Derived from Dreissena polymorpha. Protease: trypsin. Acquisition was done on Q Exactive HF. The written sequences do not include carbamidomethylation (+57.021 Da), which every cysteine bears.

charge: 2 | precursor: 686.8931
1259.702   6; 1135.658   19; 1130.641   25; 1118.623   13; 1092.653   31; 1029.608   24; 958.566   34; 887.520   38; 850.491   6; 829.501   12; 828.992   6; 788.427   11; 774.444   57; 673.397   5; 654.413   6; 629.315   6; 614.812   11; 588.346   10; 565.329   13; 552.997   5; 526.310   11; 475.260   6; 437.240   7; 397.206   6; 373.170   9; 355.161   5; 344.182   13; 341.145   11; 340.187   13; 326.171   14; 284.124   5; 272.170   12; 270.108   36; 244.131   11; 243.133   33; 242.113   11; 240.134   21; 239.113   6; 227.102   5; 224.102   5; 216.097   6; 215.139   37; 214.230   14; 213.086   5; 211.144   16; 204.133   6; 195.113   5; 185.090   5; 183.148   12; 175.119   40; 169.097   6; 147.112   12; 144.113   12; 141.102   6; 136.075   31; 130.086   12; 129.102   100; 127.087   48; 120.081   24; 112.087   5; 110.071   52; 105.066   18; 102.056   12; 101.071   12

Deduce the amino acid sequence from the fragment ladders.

For precursor m/z 686.8931 and charge 2+: neutral mass 1371.772 Da.

From the C-terminus, the y series, with water plus one proton (19.018) as its origin:
y1 147.112: +128.094 = K
y2 204.133: +57.021 = G
y4 475.260: +271.127 = a gap (could be D + R, in either order)
y5 588.346: +113.086 = L/I
y? 774.444: +186.098 = a gap (could be W, or S + V, in either order)
y? 887.520: +113.076 = L/I
y? 958.566: +71.046 = A
y? 1029.608: +71.042 = A
y? 1130.641: +101.033 = T
y? 1259.702: +129.061 = E
Beyond the last y ion, up to the whole peptide (MH+): 113.08 = L/I

In the b series, reading runs from the N-terminus and begins at a proton (1.007):
b2 243.133: +242.126 = a gap (could be E + L/I, or K + N, in either order)
b3 344.182: +101.049 = T

The steps fix LETAAL<gap 186.098>L<gap 271.127>GK, where a mass stands for residues that they leave open. Read L as L or I.

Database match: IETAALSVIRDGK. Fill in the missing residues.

SV weighs 186.100, for the gap of 186.098.
RD weighs 271.128, for the gap of 271.127.
Total: 1371.772 Da calculated, 1371.772 Da from the precursor.

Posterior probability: 0.99
Identified fragments: 102.056 (imm E) | 112.087 (imm R-NH3) | 129.102 (y1-H2O) | 130.086 (y1-NH3) | 147.112 (y1) | 204.133 (y2) | 215.139 (a2) | 243.133 (b2) | 326.171 (b3-H2O) | 344.182 (b3) | 373.170 (int(ETAA)) | 397.206 (b4-H2O) | 475.260 (y4) | 588.346 (y5) | 774.444 (y7) | 887.520 (y8) | 958.566 (y9) | 1029.608 (y10) | 1130.641 (y11) | 1259.702 (y12)